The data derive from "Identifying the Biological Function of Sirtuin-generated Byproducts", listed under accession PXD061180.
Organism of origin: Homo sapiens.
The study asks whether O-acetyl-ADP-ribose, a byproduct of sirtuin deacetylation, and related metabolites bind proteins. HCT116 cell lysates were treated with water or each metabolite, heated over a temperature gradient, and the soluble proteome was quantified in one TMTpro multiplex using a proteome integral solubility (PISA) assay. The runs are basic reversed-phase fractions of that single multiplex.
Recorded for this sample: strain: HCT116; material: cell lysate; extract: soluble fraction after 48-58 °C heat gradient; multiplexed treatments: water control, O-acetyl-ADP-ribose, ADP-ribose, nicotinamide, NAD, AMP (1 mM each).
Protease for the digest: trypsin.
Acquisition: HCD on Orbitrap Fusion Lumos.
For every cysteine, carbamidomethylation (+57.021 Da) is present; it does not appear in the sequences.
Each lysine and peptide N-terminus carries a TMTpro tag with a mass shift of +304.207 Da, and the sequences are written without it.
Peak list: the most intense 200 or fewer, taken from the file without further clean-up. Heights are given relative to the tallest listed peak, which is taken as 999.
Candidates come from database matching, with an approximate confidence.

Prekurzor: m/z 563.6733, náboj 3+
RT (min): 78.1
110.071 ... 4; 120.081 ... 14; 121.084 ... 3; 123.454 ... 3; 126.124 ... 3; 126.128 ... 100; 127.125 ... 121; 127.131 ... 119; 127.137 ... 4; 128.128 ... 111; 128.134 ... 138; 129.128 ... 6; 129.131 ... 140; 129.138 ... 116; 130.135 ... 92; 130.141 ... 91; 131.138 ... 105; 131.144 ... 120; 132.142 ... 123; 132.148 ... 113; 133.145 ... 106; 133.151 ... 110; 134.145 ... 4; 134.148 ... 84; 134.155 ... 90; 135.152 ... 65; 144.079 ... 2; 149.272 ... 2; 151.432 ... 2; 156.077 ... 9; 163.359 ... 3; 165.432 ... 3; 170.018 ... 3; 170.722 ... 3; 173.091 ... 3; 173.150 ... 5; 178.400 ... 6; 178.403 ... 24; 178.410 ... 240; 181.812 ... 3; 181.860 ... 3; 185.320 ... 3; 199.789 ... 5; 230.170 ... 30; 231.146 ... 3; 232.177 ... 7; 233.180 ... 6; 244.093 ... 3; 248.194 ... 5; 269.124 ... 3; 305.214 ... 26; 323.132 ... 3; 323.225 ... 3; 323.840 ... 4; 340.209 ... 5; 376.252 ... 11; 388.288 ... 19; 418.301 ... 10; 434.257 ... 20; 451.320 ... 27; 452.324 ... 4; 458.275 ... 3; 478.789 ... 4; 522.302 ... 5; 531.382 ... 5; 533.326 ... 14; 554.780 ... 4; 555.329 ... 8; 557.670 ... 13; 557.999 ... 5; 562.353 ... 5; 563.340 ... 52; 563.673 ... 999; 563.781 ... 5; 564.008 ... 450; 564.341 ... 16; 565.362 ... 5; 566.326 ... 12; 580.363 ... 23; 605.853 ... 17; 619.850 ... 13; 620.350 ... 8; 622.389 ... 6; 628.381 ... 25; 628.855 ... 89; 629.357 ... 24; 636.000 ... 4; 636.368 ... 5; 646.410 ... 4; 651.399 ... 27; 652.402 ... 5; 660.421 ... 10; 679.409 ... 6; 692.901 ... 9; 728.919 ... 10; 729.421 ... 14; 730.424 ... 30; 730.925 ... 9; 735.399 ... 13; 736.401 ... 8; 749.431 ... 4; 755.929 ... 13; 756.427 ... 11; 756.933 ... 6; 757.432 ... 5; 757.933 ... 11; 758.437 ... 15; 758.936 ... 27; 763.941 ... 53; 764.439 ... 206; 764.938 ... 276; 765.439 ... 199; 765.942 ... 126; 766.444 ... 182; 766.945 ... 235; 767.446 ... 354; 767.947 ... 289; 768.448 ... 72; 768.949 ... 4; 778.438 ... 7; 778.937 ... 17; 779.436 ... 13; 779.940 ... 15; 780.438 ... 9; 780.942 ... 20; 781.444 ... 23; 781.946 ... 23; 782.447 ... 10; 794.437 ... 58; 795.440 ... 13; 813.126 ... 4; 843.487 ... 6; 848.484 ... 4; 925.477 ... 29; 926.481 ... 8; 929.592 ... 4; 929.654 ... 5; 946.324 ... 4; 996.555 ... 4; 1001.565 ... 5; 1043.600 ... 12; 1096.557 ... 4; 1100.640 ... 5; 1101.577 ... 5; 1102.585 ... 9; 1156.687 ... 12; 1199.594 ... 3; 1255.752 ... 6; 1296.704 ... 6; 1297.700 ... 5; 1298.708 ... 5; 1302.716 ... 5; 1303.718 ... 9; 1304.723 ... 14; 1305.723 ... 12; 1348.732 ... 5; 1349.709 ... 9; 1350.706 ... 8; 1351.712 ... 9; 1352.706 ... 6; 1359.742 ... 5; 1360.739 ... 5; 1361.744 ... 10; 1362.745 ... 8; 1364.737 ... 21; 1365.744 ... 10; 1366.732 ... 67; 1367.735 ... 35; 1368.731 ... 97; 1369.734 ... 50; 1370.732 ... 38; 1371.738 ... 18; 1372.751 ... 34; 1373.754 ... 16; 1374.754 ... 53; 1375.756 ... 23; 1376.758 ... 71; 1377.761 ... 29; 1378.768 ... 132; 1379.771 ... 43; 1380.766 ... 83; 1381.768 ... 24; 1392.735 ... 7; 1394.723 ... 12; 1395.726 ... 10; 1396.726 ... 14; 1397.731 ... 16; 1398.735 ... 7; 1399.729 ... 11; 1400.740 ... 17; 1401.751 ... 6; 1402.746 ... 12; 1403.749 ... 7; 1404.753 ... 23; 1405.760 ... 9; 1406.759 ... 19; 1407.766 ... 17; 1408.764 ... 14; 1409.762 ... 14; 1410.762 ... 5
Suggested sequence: no reliable match
Precursor neutral mass: 1687.998 Da